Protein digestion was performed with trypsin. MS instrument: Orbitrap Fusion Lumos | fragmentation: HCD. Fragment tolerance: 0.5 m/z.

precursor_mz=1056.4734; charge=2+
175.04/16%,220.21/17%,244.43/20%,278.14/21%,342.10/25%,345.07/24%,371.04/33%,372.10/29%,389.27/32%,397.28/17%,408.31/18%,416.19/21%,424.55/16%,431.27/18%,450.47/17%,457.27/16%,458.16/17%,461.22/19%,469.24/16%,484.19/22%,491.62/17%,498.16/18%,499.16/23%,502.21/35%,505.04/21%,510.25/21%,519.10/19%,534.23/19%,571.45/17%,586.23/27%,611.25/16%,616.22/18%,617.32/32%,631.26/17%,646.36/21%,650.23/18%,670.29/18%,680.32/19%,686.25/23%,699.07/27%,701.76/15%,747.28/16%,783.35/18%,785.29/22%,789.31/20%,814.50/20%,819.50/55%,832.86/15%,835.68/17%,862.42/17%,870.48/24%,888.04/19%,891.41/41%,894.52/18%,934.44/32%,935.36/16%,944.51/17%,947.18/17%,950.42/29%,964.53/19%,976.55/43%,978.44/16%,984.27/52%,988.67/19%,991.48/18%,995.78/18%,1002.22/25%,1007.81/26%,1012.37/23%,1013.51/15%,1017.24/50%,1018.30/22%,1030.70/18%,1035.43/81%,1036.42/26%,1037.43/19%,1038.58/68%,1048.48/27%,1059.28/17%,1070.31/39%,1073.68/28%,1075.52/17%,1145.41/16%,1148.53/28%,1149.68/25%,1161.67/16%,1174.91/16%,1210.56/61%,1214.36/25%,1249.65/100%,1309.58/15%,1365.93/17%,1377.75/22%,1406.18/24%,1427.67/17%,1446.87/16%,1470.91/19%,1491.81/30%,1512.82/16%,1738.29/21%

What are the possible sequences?
  VNYDENGATLTDSDDLQNK 99%

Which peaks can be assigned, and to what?
389.27: y3, 502.21: y4, 617.32: y5, 819.50: y7, 934.44: y8, 935.36: y8 13C, 964.53: b9, 1035.43: y9, 1036.42: y9 13C, 1148.53: y10, 1149.68: y10 13C, 1249.65: y11, 1377.75: y13, 1491.81: y14